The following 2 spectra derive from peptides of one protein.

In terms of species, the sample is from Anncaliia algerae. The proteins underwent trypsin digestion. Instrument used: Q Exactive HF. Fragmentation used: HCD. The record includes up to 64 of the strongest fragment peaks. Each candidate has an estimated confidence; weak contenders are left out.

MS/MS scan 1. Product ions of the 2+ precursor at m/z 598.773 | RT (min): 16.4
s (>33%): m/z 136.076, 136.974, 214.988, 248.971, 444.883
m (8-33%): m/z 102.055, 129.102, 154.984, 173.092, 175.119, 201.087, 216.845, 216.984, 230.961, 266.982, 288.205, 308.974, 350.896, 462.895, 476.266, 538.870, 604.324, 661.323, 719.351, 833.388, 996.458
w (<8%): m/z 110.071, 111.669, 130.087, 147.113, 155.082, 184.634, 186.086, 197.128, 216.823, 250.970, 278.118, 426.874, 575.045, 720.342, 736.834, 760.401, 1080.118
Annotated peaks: 102.06 = E immonium, 136.08 = Y immonium, 173.09 = a2, 175.12 = y1, 201.09 = b2, 288.21 = y2, 476.27 = y4, 604.32 = y5, 719.35 = y6, 833.39 = y7, 996.46 = y8
Possible peptides:
1. AEYNDQGMLR (high, 99%)

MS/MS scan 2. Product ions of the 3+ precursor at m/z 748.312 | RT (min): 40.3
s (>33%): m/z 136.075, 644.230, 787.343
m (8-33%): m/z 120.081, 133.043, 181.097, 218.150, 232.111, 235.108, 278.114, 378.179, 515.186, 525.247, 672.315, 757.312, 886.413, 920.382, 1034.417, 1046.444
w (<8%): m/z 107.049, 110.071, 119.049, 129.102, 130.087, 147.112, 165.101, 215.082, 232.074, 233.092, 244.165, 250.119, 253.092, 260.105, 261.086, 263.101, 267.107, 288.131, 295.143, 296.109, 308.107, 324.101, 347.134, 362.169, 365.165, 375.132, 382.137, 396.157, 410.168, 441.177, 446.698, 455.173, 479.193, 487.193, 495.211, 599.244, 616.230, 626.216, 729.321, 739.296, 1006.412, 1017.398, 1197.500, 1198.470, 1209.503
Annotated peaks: 110.07 = H immonium, 120.08 = F immonium, 129.10 = y1-H2O, 130.09 = y1-NH3, 133.04 = C(cam) immonium, 136.08 = Y immonium, 147.11 = y1, 218.15 = y2, 232.07 = internal C(+57.02)A, 232.11 = internal C(+57.02)V-CO, 235.11 = a2, 250.12 = internal YN-CO, 253.09 = internal DH, 260.11 = internal C(+57.02)V, 263.10 = b2, 267.11 = internal HE, 278.11 = internal YN, 295.14 = internal FF, 308.11 = internal FC(+57.02), 324.10 = internal YC(+57.02), 362.17 = internal VDF, 375.13 = internal C(+57.02)VD, 378.18 = y3, 382.14 = internal DHE, 410.17 = internal DFF, 441.18 = internal YNY, 455.17 = internal FFC(+57.02), 487.19 = a4, 515.19 = b4, 525.25 = y4, 599.24 = b9++, 616.23 = a5, 626.22 = b5-H2O, 644.23 = b5, 672.32 = y5, 729.32 = a6, 739.30 = b6-H2O, 757.31 = b6, 787.34 = y6, 886.41 = y7, 920.38 = b7, 1017.40 = b8-NH3, 1034.42 = b8, 1046.44 = y8, 1209.50 = y9
Possible peptides:
1. DFDHEIYNYC(+57.02)VDFFC(+57.02)AK (high, 99%)

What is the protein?
Hsp70-like protein (H312_02450, A0A059EYP3).

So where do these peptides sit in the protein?
DFDHEIYNYCVDFFCAK (256-272), AEYNDQGMLR (354-363).

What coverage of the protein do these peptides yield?
Covered residues: 27/665 (4%).